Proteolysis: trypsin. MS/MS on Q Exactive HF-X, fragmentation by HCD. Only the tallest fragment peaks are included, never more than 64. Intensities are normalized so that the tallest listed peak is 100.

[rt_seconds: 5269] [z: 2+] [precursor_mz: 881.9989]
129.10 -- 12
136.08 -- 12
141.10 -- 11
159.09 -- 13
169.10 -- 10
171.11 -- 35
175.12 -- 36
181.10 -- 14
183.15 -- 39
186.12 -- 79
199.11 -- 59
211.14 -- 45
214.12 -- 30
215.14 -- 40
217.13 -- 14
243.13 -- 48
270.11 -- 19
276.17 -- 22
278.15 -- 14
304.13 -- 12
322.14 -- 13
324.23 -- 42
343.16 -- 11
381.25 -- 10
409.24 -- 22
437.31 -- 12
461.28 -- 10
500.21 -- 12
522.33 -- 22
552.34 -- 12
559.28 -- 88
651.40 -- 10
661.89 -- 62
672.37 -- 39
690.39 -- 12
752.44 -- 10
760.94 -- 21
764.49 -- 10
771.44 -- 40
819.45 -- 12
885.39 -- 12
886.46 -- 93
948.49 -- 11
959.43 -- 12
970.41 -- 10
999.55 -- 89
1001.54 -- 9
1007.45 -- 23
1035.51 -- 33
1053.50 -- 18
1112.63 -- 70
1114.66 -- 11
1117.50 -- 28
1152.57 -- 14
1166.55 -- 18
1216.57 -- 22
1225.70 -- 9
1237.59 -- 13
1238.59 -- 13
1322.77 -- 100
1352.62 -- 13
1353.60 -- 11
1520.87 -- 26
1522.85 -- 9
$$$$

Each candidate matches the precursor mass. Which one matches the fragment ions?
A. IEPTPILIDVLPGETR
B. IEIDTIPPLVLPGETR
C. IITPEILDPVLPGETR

Best fit: A
b and y ions that find a matching peak: 13 for A, 8 for B and 5 for C.

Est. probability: 99%
Ions assigned:
175.12 y1
276.17 y2
559.28 y5
672.37 y6
771.44 y7
886.46 y8
999.55 y9
1112.63 y10
1322.77 y12
661.89 y12++
1520.87 y14
760.94 y14++
243.13 b2
215.14 a2
171.11 int. PT-CO
181.10 int. PT-H2O
183.15 int. PI-CO
199.11 int. PT
211.14 int. PI
324.23 int. PIL
409.24 int. PTPI
437.31 int. PILI
522.33 int. PTPIL
552.34 int. PILID